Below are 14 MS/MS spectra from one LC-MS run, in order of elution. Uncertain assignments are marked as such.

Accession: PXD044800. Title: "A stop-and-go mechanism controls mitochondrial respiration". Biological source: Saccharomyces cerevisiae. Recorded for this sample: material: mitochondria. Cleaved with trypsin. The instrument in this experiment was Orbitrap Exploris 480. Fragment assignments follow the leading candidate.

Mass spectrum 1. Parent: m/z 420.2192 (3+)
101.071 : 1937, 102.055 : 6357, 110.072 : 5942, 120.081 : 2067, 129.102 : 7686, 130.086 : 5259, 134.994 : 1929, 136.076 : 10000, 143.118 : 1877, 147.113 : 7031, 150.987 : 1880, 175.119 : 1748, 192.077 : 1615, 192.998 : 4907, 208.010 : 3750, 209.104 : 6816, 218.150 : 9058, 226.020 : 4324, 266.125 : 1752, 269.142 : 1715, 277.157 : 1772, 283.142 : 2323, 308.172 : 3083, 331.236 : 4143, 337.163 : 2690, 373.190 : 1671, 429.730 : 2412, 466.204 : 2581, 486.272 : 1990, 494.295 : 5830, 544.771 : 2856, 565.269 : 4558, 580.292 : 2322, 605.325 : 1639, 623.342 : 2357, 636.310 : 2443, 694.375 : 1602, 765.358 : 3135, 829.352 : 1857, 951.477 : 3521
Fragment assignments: none made
Proposed sequence: unassigned

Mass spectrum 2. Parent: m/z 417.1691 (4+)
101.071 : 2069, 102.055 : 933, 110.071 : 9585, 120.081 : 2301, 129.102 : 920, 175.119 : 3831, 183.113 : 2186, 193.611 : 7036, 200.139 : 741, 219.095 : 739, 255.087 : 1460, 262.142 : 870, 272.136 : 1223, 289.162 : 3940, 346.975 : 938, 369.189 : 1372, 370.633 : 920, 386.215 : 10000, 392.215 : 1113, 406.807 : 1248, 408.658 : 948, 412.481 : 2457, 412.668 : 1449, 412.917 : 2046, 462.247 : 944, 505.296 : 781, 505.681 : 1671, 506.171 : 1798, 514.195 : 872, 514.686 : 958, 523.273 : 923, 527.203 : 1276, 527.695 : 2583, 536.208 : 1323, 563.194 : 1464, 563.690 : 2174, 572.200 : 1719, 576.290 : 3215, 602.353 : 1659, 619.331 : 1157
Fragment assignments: none made
Proposed sequence: no reliable match

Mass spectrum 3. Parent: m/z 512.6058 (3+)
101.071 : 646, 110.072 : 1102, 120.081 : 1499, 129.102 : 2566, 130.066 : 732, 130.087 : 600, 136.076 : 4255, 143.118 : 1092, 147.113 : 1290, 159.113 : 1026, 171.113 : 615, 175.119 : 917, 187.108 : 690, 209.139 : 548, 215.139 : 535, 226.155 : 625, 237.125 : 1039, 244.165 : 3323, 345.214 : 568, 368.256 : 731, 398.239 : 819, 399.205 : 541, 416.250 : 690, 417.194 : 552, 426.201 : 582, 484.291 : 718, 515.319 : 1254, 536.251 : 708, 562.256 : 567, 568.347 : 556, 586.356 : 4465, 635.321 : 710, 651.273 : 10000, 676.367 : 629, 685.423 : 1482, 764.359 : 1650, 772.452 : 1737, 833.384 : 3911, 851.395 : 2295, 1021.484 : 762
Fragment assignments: none made
Proposed sequence: none found

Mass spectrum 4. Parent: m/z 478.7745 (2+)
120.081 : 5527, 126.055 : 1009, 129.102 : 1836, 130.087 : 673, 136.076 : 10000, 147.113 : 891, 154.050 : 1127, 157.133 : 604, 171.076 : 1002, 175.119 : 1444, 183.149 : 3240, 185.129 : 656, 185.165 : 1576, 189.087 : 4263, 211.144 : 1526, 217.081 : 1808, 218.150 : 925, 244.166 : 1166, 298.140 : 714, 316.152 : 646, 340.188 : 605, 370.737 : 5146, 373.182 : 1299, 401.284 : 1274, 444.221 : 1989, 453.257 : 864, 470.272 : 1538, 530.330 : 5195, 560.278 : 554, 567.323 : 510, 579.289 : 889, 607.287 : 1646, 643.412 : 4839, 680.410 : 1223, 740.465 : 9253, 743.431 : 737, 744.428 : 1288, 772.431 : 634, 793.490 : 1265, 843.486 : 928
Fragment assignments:
- y1, 175.119
- int PL-CO, 183.149
- a2, 189.087
- int PL, 211.144
- b2, 217.081
- int EPL, 340.188
- y6 2+, 370.737
- y3, 401.284
- y4, 530.330
- y5, 643.412
- y6, 740.465
Proposed sequence: SEPLELIR [85%]
Molecular formula: C42H73N11O14; Backbone bonds with an ion: 5 of 7; Protein's organism: Saccharomyces cerevisiae

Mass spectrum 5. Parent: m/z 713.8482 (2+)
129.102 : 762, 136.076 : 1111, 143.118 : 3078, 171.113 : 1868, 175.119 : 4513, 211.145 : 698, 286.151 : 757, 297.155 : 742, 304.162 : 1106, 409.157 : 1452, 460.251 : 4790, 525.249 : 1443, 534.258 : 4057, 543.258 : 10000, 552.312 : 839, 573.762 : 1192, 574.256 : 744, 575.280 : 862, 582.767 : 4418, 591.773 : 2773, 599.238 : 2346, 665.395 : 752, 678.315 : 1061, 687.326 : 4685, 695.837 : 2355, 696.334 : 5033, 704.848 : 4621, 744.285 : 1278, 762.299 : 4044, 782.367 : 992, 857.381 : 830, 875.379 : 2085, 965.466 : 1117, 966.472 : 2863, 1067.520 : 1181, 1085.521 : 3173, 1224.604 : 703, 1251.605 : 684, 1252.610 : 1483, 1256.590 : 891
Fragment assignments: none made
Proposed sequence: unassigned

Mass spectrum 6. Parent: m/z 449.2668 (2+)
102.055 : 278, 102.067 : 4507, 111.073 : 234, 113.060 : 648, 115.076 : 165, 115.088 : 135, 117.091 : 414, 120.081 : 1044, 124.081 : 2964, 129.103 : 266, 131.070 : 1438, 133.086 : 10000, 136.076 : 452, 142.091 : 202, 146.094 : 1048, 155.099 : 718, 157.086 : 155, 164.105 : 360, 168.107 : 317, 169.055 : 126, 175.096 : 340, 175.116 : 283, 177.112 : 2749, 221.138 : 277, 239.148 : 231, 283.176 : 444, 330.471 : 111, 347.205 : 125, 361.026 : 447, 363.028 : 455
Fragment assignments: none made
Proposed sequence: unknown

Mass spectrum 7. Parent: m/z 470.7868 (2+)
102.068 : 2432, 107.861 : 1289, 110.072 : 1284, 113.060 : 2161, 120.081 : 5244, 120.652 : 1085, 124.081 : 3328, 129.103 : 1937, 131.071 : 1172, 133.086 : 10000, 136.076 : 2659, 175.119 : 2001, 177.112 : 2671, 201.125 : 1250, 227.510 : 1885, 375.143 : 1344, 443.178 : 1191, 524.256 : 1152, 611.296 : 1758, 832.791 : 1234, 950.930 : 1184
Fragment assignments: none made
Proposed sequence: no confident match

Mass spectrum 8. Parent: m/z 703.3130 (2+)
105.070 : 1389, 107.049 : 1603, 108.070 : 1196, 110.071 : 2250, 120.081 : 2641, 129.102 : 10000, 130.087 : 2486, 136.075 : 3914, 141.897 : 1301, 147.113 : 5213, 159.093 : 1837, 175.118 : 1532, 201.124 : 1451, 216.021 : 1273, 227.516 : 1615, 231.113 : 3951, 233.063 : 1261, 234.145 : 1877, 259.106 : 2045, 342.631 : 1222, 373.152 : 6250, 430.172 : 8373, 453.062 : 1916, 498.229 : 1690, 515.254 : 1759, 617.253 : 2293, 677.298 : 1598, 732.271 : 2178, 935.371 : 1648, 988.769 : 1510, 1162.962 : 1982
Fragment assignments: none made
Proposed sequence: no confident match

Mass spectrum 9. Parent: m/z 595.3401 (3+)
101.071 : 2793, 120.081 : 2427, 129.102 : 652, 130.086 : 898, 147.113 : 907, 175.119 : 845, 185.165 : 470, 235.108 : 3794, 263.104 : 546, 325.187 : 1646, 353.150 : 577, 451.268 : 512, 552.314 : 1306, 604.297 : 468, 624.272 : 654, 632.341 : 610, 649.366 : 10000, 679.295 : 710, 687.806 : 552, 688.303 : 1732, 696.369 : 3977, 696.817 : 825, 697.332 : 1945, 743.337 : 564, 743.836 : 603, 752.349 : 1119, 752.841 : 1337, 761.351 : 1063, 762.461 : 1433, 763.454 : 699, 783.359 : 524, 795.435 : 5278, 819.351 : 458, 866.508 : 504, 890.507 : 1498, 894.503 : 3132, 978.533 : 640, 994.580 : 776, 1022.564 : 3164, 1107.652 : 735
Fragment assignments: none made
Proposed sequence: no peptide assigned

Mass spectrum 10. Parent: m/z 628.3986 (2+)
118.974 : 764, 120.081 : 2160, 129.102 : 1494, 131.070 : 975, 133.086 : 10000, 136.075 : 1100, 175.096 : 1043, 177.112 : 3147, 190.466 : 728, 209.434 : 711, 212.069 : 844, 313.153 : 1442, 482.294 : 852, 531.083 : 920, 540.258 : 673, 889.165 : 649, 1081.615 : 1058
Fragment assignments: none made
Proposed sequence: no peptide assigned

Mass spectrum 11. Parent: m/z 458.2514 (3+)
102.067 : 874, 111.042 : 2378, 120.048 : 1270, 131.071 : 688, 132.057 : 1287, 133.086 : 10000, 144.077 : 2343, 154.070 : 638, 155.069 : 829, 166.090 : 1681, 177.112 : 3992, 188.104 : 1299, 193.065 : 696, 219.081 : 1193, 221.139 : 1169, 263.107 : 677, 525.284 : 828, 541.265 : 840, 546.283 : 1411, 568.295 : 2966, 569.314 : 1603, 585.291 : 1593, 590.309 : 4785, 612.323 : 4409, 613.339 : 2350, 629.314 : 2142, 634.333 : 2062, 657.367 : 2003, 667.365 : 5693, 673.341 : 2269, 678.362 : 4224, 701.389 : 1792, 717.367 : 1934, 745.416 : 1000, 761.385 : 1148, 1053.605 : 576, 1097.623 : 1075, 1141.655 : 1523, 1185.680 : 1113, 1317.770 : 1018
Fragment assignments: none made
Proposed sequence: unassigned

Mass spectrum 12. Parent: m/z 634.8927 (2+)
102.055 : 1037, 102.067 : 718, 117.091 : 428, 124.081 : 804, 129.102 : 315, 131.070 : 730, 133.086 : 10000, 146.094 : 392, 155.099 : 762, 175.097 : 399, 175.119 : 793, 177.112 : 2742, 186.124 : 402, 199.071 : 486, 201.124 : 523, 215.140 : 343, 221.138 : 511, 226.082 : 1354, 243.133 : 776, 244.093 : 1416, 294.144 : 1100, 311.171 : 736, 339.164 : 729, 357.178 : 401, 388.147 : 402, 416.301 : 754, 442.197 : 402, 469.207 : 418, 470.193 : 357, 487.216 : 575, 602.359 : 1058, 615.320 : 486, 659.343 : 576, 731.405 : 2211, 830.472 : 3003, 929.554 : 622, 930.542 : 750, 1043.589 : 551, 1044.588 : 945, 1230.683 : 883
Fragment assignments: none made
Proposed sequence: no confident match
Several fragments fit a peptide of similar m/z: ENLEVSGENVVEADLKR [z=3] - y1 175.119, b2 244.093, b3 357.178, y3 416.301, y5 602.359, y6 731.405, y7 830.472, y9 1043.589

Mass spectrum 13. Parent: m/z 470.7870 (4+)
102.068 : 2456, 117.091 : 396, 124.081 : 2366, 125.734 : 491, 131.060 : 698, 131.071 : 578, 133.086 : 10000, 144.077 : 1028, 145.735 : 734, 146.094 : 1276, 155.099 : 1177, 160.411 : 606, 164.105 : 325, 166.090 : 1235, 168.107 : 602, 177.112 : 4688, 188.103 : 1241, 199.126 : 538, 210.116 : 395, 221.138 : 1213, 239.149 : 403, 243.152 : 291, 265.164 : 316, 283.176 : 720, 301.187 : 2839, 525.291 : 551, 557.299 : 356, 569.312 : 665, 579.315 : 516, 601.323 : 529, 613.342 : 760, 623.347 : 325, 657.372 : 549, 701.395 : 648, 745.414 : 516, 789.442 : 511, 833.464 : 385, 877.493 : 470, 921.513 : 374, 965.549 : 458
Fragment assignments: none made
Proposed sequence: unidentified

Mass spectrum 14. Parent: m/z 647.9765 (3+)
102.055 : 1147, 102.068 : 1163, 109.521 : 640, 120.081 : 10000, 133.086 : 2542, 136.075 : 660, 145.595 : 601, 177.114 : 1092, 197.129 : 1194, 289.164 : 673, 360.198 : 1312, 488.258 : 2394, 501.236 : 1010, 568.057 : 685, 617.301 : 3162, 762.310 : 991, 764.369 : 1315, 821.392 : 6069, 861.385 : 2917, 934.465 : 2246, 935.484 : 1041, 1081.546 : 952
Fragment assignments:
- imm E, 102.055
- imm F, 120.081
- a2, 197.129
- y2, 289.164
- y3, 360.198
- y4, 488.258
- b4, 501.236
- y5, 617.301
- b6, 762.310
- y6, 764.369
- y7, 821.392
- b7, 861.385
- y9, 1081.546
Proposed sequence: (pyro)-QIEFM(ox)NVFLGFEQANR [99%]
Molecular formula: C88H128N22O26S; Backbone bonds with an ion: 9 of 15; Protein's organism: Saccharomyces cerevisiae